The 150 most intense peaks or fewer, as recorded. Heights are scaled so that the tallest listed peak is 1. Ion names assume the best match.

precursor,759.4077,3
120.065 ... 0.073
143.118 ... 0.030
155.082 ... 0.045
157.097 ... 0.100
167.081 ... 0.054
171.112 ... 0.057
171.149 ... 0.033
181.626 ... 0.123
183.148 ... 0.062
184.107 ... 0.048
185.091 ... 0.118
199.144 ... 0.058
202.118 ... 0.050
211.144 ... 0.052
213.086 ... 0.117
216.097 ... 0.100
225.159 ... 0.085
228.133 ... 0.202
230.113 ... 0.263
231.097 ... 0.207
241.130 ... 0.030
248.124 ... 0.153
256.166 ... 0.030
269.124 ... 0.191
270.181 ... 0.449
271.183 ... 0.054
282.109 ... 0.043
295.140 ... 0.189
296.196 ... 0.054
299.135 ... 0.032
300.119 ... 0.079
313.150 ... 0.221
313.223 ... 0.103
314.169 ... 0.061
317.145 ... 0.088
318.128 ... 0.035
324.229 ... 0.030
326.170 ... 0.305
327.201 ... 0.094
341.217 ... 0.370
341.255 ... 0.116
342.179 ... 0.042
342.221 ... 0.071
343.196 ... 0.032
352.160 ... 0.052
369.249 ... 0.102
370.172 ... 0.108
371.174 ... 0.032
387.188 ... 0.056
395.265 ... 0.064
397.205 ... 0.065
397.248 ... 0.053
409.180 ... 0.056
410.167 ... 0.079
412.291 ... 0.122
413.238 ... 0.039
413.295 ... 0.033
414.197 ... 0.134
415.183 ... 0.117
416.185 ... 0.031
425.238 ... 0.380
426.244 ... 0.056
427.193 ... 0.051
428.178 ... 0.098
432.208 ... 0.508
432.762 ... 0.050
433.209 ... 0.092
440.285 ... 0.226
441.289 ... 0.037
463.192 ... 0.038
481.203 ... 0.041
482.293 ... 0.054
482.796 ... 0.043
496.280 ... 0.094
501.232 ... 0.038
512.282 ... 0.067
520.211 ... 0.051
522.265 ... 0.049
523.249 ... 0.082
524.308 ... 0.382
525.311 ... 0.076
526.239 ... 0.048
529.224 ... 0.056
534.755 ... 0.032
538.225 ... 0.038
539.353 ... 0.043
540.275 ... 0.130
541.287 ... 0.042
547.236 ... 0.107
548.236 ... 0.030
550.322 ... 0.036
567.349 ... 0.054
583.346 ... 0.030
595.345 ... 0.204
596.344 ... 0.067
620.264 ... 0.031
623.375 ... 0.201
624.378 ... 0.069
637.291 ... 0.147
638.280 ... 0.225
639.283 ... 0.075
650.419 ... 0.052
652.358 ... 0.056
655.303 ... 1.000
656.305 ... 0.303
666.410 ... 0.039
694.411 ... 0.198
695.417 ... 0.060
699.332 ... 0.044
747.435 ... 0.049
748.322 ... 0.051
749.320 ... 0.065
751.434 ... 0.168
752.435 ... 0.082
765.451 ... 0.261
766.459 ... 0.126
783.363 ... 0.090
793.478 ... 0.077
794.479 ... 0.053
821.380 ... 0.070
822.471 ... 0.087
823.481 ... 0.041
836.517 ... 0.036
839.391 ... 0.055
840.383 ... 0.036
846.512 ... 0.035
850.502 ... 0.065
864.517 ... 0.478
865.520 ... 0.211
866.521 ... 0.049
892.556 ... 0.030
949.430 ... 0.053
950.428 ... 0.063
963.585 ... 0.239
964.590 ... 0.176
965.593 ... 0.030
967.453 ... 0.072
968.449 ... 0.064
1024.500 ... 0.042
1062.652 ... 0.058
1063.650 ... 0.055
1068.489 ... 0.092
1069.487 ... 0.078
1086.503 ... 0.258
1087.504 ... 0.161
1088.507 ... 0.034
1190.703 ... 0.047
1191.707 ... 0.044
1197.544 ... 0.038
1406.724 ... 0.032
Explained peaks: y1 +T = 120.065, y2 +Q = 248.124, y4 +PS = 432.208, y5 +D = 547.236, y11 = 1086.503, b2 +VG = 157.097, b3 +L = 270.181, b4 +V = 369.249, b5 +A = 440.285, b7 +PI = 650.419, b8 +D = 765.451, b9 +V = 864.517, b10 +V = 963.585, b11 +V = 1062.652, b12 +Q = 1190.703, y2-18 = 230.113, y2-17 = 231.097, y3-18 = 317.145, y3-17 = 318.128, y4-18 = 414.197, y4-17 = 415.183, y5-18 = 529.224, y7-18 = 699.332, y11-18 = 1068.489, y12-17 = 1197.544, b8-18 = 747.435, b9-18 = 846.512, a4 = 341.255, a5 = 412.291, a9 = 836.517, internal-PGN = 269.124, internal-DPS-18 = 282.109, internal-PSQ-18 = 295.140, internal-DPS = 300.119, internal-PSQ = 313.150, internal-DVV = 314.169, internal-PID = 326.170, internal-VVQ = 327.201, internal-GLVA = 341.217, internal-PGNT = 370.172, internal-TGLD = 387.188, internal-APID = 397.205, internal-DVVV = 413.238, internal-PIDV = 425.238, internal-PGNTG = 427.193, internal-DPSQ = 428.178, internal-PIDVV = 524.308, internal-PGNTGL = 540.275, internal-PIDVVV = 623.375, b3 M+1 = 271.183, internal-GLVA M+1 = 342.221, internal-PGNT M+1 = 371.174, a5 M+1 = 413.295, y4-17 M+1 = 416.185, internal-PIDV M+1 = 426.244, y4 M+1 = 433.209, b5 M+1 = 441.289, internal-PIDVV M+1 = 525.311, y5 M+1 = 548.236, internal-PIDVVV M+1 = 624.378, b8 M+1 = 766.459, b9 M+1 = 865.520, b9 M+2 = 866.521, b10 M+1 = 964.590, b10 M+2 = 965.593, b11 M+1 = 1063.650, y11-18 M+1 = 1069.487, y11 M+1 = 1087.504, y11 M+2 = 1088.507, b12 M+1 = 1191.707
Best match: VGLVAPIDVVVQPGNTGLDPSQT, probability 99%
Mods: none
Monoisotopic mass: 2275.2060 Da
Explained intensity: 58%
Bonds covered: 14 of 22
Specificity: one end was not made by the enzyme

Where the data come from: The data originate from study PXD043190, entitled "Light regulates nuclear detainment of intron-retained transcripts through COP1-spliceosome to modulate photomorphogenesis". Sampled organism(s): Arabidopsis thaliana. Recorded for this sample: genotype: DCS1 overexpression (YFP tag); treatment: immunoprecipitation bait DCS1 (YFP tag). Digestion was done with trypsin. Instrument: Orbitrap Fusion; fragmentation: HCD.